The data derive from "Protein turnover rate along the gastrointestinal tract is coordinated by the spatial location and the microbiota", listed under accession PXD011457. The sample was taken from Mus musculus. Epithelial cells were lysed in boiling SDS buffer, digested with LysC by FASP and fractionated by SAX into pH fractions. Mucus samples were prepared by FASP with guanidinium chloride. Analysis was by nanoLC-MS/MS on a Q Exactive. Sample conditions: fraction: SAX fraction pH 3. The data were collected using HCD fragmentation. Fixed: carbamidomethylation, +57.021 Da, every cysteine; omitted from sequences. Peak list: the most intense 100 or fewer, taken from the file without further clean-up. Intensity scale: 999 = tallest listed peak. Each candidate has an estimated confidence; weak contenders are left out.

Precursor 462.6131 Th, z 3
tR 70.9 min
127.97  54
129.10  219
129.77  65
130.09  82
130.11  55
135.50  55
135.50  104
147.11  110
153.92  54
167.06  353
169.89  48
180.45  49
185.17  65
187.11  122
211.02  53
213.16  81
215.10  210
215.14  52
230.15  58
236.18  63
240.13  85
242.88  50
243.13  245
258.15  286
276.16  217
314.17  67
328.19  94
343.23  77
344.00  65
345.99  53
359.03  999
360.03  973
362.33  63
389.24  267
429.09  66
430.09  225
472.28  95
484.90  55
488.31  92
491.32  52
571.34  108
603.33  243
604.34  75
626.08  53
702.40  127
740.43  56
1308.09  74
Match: TKIEVLVDVLEK [firm]
Error: -0.2 ppm; Explained intensity: 33%; Cleavages seen: 10 of 11; Taxon: Mus musculus
Peak annotations: 258.15 y2-H2O; 389.24 y3; 603.33 y5; 129.10 y1-H2O; 276.16 y2; 702.40 y6; 147.11 y1; 571.34 b5; 472.28 b4; 328.19 int. LVD; 488.31 y4; 130.09 y1-NH3; 343.23 b3; 604.34 y5 iso1; 314.17 int. VDV; 230.15 b2